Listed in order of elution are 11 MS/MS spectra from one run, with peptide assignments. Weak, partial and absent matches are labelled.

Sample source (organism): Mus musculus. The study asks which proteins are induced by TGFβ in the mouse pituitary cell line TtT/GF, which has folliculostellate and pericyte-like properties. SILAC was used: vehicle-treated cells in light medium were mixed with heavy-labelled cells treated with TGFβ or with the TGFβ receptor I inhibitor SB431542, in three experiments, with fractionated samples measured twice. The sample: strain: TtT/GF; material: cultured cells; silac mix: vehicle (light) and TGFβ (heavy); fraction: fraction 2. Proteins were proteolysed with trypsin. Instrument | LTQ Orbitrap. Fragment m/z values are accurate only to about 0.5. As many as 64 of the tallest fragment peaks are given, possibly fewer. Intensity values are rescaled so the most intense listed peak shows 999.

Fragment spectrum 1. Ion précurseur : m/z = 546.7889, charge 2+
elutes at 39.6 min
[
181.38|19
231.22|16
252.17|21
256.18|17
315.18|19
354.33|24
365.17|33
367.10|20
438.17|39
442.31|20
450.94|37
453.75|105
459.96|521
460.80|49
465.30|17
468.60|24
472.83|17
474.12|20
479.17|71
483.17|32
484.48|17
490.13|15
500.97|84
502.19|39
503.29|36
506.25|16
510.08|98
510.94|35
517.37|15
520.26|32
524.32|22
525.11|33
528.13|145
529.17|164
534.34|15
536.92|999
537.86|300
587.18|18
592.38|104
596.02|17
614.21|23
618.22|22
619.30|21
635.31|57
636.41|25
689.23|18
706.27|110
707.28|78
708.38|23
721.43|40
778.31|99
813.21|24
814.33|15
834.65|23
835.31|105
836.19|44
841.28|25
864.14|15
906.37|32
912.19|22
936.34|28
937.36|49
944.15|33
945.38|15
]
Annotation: 252.17 (y2 +AR(+6)), 365.17 (y3 +L), 479.17 (y4 +N), 592.38 (y5 +L), 721.43 (y6 +E), 778.31 (y7 +G), 835.31 (y8 +G), 906.37 (y9 +A), 453.75 (y9^2), 500.97 (b6), 614.21 (b7 +L), 841.28 (b9 +NL), 912.19 (b10 +A), 483.17 (b6-H2O), 836.19 (y8 iso1)
Leading candidate: ADAGGELNLAR(+6)
Assignment confidence: 0.99
Runners-up: none
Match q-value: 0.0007

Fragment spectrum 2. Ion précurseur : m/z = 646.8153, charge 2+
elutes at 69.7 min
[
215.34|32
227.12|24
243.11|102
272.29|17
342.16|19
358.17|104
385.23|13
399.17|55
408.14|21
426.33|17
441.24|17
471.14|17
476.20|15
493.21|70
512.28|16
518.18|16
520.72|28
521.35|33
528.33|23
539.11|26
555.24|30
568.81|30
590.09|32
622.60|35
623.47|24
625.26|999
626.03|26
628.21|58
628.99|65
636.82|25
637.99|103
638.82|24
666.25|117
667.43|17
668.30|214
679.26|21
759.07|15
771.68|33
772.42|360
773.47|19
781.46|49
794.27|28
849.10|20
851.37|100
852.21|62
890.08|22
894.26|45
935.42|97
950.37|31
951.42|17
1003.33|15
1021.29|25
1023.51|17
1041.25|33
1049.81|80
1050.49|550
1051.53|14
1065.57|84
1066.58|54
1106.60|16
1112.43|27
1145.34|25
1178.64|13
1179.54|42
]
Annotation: 399.17 (y3 +FAR(+6)), 528.33 (y4 +E), 625.26 (y5 +P), 772.42 (y6 +F), 935.42 (y7 +Y), 1050.49 (y8 +D), 1179.54 (y9 +E), 243.11 (b2 +IE), 358.17 (b3 +D), 521.35 (b4 +Y), 668.30 (b5 +F), 894.26 (b7 +PE), 1112.43 (b9 +FA), 493.21 (a4), 637.99 (precursor-H2O^2), 773.47 (y6 iso1), 1051.53 (y8 iso1)
Leading candidate: IEDYFPEFAR(+6)
Assignment confidence: 0.99
Runners-up: none
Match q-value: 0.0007

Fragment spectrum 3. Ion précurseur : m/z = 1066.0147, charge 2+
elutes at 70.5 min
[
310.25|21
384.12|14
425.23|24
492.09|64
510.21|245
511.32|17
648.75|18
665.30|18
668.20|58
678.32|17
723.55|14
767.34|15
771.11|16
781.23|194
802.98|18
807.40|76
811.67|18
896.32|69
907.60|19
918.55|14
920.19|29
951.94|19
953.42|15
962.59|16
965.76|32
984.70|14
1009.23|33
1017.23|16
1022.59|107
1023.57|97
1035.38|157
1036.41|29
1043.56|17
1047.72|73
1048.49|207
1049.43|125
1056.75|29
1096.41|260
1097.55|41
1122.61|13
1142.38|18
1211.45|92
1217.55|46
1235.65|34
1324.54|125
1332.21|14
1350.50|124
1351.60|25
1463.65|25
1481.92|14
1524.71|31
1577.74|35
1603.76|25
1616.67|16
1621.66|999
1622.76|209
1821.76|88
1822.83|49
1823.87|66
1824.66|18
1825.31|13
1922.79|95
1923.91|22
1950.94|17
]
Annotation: 310.25 (y2 +ER(+6)), 425.23 (y3 +D), 668.20 (y5 +NE), 781.23 (y6 +L), 896.32 (y7 +D), 1096.41 (y9 +SL), 1211.45 (y10 +D), 1324.54 (y11 +L), 1524.71 (y13 +SI), 1621.66 (y14 +P), 1823.87 (y16 +SD), 1922.79 (y17 +V), 510.21 (b5), 807.40 (b8 +PSI), 1035.38 (b10 +LD), 1235.65 (b12 +SL), 1350.50 (b13 +D), 1463.65 (b14 +L), 1577.74 (b15 +N), 1821.76 (b17 +ED), 1603.76 (y14-H2O), 492.09 (b5-H2O), 1217.55 (b12-H2O), 511.32 (b5 iso1), 1036.41 (b10 iso1), 1097.55 (y9 iso1), 1351.60 (b13 iso1), 1622.76 (y14 iso1), 1822.83 (b17 iso1), 1923.91 (y17 iso1)
Leading candidate: HAVSDPSILDSLDLNEDER(+6)
Assignment confidence: 0.99
Runners-up: none
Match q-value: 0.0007

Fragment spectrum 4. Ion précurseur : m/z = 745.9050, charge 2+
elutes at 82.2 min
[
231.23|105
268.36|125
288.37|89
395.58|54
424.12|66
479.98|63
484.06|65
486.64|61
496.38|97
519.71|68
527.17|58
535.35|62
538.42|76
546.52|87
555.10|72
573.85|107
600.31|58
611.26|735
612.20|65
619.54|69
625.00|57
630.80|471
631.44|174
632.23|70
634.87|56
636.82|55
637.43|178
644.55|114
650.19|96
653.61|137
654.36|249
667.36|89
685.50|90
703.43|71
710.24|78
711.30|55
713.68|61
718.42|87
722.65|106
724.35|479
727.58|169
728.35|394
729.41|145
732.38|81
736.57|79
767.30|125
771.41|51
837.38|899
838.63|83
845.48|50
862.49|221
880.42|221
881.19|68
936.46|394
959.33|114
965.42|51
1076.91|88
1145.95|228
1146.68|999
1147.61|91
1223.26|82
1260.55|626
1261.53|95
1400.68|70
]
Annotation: 268.36 (y2 +DK(+6)), 496.38 (y4 +EV), 611.26 (y5 +D), 724.35 (y6 +I), 837.38 (y7 +L), 936.46 (y8 +V), 1146.68 (y10 +PL), 573.85 (y10^2), 1260.55 (y11 +N), 630.80 (y11^2), 231.23 (b2 +TE), 555.10 (b5 +NPL), 654.36 (b6 +V), 767.30 (b7 +L), 880.42 (b8 +I), 424.12 (b4-H2O), 637.43 (b6-NH3), 862.49 (b8-H2O), 527.17 (a5), 612.20 (y5 iso1), 1147.61 (y10 iso1), 1261.53 (y11 iso1)
Leading candidate: TENPLVLIDEVDK(+6)
Assignment confidence: 0.99
Runners-up: none
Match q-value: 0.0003

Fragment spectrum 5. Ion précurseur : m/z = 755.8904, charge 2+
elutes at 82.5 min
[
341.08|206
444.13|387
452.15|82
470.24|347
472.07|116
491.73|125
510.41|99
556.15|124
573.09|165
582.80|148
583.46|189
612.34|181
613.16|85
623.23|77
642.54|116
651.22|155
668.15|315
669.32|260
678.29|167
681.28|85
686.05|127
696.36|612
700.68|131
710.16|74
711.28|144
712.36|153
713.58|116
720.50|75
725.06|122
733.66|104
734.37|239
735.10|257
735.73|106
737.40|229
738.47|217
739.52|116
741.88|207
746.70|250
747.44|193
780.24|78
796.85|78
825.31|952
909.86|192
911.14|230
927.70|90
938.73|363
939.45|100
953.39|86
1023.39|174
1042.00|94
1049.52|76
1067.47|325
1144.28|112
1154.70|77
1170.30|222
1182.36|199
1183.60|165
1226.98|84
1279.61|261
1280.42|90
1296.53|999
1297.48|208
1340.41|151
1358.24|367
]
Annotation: 341.08 (y3 +GMK(+6)), 470.24 (y4 +E), 696.36 (y6 +II), 825.31 (y7 +E), 938.73 (y8 +L), 1067.47 (y9 +E), 1182.36 (y10 +D), 1296.53 (y11 +N), 444.13 (b4), 573.09 (b5 +E), 686.05 (b6 +L), 1170.30 (b10), 452.15 (y4-H2O), 678.29 (y6-H2O), 1049.52 (y9-H2O), 1279.61 (y11-NH3), 556.15 (b5-NH3), 668.15 (b6-H2O), 1023.39 (b9-H2O), 1340.41 (b12-H2O), 746.70 (precursor-H2O^2), 1280.42 (y11-NH3 iso1), 1297.48 (y11 iso1)
Leading candidate: TLNDELEIIEGMK(+6)
Assignment confidence: 0.99
Runners-up: none
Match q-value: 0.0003

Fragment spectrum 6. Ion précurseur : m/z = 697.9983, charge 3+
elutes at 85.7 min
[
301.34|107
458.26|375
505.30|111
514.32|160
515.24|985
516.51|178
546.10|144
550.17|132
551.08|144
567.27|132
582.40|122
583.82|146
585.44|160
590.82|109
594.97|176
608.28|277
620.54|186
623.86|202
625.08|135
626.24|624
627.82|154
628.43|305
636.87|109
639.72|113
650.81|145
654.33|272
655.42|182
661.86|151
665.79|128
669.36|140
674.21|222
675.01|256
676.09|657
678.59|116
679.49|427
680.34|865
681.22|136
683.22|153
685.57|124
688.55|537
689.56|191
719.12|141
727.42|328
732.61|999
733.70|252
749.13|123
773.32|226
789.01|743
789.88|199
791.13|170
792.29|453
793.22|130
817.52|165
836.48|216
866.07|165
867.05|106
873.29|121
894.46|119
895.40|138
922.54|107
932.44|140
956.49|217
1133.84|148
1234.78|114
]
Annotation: 458.26 (y3 +NYR(+6)), 515.24 (y4 +G), 628.43 (y5 +I), 727.42 (y6 +V), 650.81 (y11^2), 836.48 (y14^2 +EEI), 550.17 (b4), 679.49 (b5 +E), 792.29 (b6 +I), 567.27 (b9^2 +PDE), 683.22 (b11^2 +TM), 732.61 (b12^2 +V), 956.49 (b16^2), 866.07 (b15-H2O^2), 793.22 (b6 iso1)
Leading candidate: C(cam)FIEEIPDETMVIGNYR(+6)
Assignment confidence: 0.99
Runners-up: none
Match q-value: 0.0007

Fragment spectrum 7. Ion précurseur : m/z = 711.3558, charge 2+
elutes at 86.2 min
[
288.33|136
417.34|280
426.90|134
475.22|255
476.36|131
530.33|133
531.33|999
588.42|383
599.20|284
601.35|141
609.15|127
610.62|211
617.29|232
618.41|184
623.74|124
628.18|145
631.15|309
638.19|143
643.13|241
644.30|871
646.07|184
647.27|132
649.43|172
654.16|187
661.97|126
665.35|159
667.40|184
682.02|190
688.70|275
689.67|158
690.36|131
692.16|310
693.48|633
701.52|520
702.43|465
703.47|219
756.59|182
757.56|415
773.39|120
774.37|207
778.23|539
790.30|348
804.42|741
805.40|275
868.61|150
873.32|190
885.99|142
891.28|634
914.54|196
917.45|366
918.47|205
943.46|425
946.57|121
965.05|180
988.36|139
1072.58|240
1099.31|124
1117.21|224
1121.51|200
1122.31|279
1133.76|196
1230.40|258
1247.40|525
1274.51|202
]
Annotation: 288.33 (y2 +IR), 417.34 (y3 +E), 531.33 (y4 +N), 644.30 (y5 +L), 757.56 (y6 +L), 943.46 (y7 +W), 1072.58 (y8 +E), 601.35 (y9^2 +E), 665.35 (b5), 778.23 (b6 +L), 891.28 (b7 +L), 1247.40 (b10 +NEI), 873.32 (b7-H2O), 988.36 (b8-NH3)
Leading candidate: GYEEWLLNEIR
Assignment confidence: 0.90
Runners-up: none

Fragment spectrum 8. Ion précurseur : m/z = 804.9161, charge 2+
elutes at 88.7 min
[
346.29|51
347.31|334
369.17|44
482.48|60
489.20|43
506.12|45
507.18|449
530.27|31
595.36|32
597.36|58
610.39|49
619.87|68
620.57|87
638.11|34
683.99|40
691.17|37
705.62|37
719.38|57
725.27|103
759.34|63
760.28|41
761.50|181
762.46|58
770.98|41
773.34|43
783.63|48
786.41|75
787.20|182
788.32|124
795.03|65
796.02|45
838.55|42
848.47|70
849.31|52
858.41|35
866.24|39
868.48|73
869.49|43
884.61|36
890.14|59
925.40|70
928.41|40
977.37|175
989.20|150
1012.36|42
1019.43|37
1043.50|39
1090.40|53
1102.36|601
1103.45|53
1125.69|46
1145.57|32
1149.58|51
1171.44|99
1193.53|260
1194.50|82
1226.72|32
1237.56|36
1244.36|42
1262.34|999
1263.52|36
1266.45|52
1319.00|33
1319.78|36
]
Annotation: 347.31 (y3 +PPK(+6)), 507.18 (y4 +C(cam)), 620.57 (y5 +L), 719.38 (y6 +V), 848.47 (y7 +E), 977.37 (y8 +E), 1090.40 (y9 +L), 1237.56 (y10 +F), 761.50 (b6), 890.14 (b7 +E), 989.20 (b8 +V), 1102.36 (b9 +L), 1262.34 (b10 +C(cam)), 1244.36 (b10-H2O), 762.46 (b6 iso1), 1103.45 (b9 iso1), 1263.52 (b10 iso1)
Leading candidate: IEEFLEEVLC(cam)PPK(+6)
Assignment confidence: 0.99
Runners-up: none
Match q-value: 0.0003

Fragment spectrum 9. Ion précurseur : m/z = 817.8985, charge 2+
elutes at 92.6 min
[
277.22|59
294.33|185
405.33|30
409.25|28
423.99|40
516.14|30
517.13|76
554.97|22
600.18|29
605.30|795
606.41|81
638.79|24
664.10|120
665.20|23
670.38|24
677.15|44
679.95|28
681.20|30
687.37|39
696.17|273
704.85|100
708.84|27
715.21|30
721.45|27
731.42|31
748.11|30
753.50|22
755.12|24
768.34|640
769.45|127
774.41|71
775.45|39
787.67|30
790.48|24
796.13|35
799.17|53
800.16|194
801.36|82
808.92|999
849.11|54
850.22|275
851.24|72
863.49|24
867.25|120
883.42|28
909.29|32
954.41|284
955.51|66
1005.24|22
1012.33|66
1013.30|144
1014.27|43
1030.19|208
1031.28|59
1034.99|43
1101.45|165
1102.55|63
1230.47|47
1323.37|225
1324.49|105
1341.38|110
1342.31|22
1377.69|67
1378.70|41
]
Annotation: 409.25 (y3 +DLR(+6)), 605.30 (y5 +PV), 768.34 (y6 +Y), 954.41 (y7 +W), 1101.45 (y8 +F), 1230.47 (y9 +E), 1377.69 (y10 +F), 681.20 (b5), 867.25 (b6 +W), 1030.19 (b7 +Y), 1341.38 (b10 +PVD), 516.14 (b4-H2O), 517.13 (b4-NH3), 664.10 (b5-NH3), 850.22 (b6-NH3), 1012.33 (b7-H2O), 1013.30 (b7-NH3), 1323.37 (b10-H2O), 808.92 (precursor-H2O^2), 606.41 (y5 iso1), 665.20 (b5-NH3 iso1), 769.45 (y6 iso1), 851.24 (b6-NH3 iso1), 955.51 (y7 iso1), 1014.27 (b7-NH3 iso1), 1031.28 (b7 iso1), 1102.55 (y8 iso1), 1342.31 (b10 iso1), 1378.70 (y10 iso1)
Leading candidate: QEFEFWYPVDLR(+6)
Assignment confidence: 0.99
Runners-up: none
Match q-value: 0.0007

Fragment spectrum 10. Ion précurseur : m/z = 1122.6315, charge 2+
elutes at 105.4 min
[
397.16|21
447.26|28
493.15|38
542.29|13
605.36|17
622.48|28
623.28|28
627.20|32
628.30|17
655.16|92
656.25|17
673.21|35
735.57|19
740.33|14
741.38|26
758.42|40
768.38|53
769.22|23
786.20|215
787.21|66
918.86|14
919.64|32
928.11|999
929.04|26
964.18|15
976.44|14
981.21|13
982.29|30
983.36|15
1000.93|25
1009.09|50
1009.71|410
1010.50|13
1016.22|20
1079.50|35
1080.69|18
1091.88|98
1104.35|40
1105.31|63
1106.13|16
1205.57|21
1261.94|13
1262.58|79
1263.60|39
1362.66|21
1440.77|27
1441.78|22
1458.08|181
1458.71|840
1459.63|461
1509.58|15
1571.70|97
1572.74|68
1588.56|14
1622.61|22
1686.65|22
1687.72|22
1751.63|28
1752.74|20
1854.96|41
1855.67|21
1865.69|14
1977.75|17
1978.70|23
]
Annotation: 493.15 (y4), 976.44 (y8), 1091.88 (y9 +D), 1205.57 (y10 +N), 1262.58 (y11 +G), 1458.71 (y13 +PV), 1571.70 (y14 +I), 1686.65 (y15 +D), 1854.96 (y17 +PA), 928.11 (y17^2), 1009.71 (y18^2 +Y), 673.21 (b6), 786.20 (b7 +I), 982.29 (b9 +PV), 1509.58 (b14), 1622.61 (b15 +L), 1751.63 (b16 +E), 1440.77 (y13-H2O), 655.16 (b6-H2O), 768.38 (b7-H2O), 758.42 (a7), 656.25 (b6-H2O iso1), 769.22 (b7-H2O iso1), 787.21 (b7 iso1), 983.36 (b9 iso1), 1263.60 (y11 iso1), 1459.63 (y13 iso1), 1572.74 (y14 iso1), 1687.72 (y15 iso1), 1752.74 (b16 iso1)
Leading candidate: LLYPADIPVGNDQLLELLNK(+6)
Assignment confidence: 0.99
Runners-up: none
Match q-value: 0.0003

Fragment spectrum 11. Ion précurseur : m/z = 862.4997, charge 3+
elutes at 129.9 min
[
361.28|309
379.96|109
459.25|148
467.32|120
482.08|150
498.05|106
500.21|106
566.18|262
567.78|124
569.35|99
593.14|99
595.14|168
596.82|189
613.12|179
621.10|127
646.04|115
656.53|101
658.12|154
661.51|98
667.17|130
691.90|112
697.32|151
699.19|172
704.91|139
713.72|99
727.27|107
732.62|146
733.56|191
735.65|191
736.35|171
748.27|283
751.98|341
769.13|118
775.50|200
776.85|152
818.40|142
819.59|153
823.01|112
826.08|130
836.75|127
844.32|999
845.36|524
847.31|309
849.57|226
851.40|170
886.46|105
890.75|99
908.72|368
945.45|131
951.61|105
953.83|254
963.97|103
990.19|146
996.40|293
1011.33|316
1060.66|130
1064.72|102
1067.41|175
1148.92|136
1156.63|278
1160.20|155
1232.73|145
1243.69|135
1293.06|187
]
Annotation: 379.96 (y4), 467.32 (y5 +S), 566.18 (y6 +V), 736.35 (y8 +GL), 849.57 (y9 +L), 751.98 (y16^2), 908.72 (y19^2 +LLS), 996.40 (b9), 1160.20 (b23^2)
Leading candidate: DQAVENILLSPLVVASSLGLVSLGGK(+6)
Assignment confidence: 0.70
Runners-up: none